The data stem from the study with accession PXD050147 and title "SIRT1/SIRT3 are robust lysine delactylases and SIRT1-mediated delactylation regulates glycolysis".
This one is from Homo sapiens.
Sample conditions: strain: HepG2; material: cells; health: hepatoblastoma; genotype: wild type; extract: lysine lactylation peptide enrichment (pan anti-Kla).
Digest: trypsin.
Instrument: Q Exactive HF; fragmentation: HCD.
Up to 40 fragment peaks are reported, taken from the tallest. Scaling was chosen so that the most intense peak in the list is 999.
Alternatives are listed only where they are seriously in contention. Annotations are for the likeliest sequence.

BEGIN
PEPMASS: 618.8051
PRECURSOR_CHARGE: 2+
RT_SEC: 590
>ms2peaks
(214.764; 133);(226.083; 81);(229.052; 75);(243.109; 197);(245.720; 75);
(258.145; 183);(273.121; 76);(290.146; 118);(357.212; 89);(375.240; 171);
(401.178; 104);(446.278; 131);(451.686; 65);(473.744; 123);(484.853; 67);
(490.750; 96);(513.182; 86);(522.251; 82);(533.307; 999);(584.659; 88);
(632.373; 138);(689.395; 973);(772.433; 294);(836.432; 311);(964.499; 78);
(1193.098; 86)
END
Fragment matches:
m/z 375.240: y2
m/z 446.278: y3
m/z 533.307: y4
m/z 632.373: y5
m/z 689.395: y6
m/z 836.432: y7
m/z 964.499: y8
m/z 273.121: b3
m/z 401.178: b4
m/z 772.433: y7-CH4SO
m/z 473.744: y8-H2O^2
m/z 243.109: NQ internal
m/z 258.145: VSA internal
Possible sequences:
1) SANQM(ox)GVSAK(lac)R - probable, 90%
Mods: oxidation on M5 and lactylation on K10
Molecular formula: C48H85N17O19S
Calculated mass: 1235.5928 Da
Share of listed intensity explained: 77%
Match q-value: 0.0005
Protein match: Mediator of RNA polymerase II transcription subunit 27 (MED27, Q6P2C8)
Location: 136-146
Organism: Homo sapiens
Neutral mass: 1235.596 Da
Order taken from the database: S1-N3, K10-R11